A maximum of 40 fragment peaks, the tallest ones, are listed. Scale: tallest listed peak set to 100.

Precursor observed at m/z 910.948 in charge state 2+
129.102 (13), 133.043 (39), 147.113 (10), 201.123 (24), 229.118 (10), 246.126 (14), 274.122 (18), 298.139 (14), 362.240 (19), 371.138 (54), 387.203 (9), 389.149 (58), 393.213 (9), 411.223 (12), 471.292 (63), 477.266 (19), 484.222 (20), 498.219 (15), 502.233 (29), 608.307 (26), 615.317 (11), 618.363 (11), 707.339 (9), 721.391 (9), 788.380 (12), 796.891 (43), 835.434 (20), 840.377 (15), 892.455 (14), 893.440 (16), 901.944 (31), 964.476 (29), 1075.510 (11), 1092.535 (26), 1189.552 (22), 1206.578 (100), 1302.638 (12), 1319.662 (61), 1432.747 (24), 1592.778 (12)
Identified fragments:
mz,ion
147.113,y1 +K
362.240,y3 +SK
477.266,y4 +D
608.307,y5 +M
721.391,y6 +I
835.434,y7 +N
964.476,y8 +E
1092.535,y9 +Q
1206.578,y10 +N
1319.662,y11 +L
1432.747,y12 +L
1592.778,y13 +C[+57.0215]
796.891,y13++
229.118,b2 +EV
389.149,b3 +C[+57.0215]
502.233,b4 +L
615.317,b5 +L
129.102,y1-H2O
1075.510,y9-NH3
1189.552,y10-NH3
1302.638,y11-NH3
788.380,y13-NH3++
371.138,b3-H2O
484.222,b4-H2O
201.123,a2
901.944,prec-H2O++
246.126,int C[+57.0215]L-CO
274.122,int C[+57.0215]L
387.203,int C[+57.0215]LL
133.043,Imm-C(cam)
What it could be:
- EVC[+57.0215]LLNQENIMDSKK, 99%
PTMs: carbamidomethylation on C3; Molecular formula: C75H129N21O27S2; Calculated mass: 1819.8808 Da; Matched intensity: 81%; Backbone bonds with an ion: 12 of 14; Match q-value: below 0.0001; Protein match: Elongation factor Ts (tsf, A0A412XYZ8); Location: 290-304; Taxon: Bacteroides intestinalis; Order not fixed by the main ion series: E1-V2, S13-K14

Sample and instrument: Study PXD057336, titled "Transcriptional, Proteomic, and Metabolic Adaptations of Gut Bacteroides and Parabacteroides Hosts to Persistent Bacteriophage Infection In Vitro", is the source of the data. The digesting enzyme was trypsin. Data were collected with HCD fragmentation on Orbitrap Exploris 480.